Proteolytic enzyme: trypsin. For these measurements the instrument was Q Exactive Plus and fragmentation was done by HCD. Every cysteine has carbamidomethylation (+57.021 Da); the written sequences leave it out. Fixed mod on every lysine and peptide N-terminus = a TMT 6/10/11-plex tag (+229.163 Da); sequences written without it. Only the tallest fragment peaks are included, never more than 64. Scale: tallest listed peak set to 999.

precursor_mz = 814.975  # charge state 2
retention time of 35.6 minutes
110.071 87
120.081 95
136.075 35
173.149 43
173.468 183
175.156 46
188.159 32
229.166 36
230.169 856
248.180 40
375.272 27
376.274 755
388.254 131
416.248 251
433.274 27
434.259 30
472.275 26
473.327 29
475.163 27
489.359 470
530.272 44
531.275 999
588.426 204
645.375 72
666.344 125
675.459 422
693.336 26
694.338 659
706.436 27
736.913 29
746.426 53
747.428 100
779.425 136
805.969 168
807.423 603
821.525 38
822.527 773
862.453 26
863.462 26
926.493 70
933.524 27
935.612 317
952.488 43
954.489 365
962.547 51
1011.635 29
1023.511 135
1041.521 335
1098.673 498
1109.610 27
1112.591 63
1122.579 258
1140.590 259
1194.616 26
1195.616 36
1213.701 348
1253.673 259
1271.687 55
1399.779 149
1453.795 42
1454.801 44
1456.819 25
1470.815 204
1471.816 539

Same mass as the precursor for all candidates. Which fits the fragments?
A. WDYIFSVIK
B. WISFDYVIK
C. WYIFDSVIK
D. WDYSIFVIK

Candidate A: WDYIFSVIK. For the b and y ions, the match counts are 16 for A, 8 for B, 10 for C and 12 for D.

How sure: 0.99
Fragment annotation: {"120.08": "F immonium", "136.08": "Y immonium", "230.17": "tag ion", "376.27": "y1", "388.25": "a1", "416.25": "b1", "489.36": "y2", "531.28": "b2", "588.43": "y3", "666.34": "a3", "675.46": "y4", "694.34": "b3", "779.43": "a4", "805.97": "prec-18^2+", "807.42": "b4", "822.53": "y5", "926.49": "a5", "935.61": "y6", "954.49": "b5", "1023.51": "b6-18", "1041.52": "b6", "1098.67": "y7", "1112.59": "a7", "1122.58": "b7-18", "1140.59": "b7", "1213.70": "y8", "1253.67": "b8"}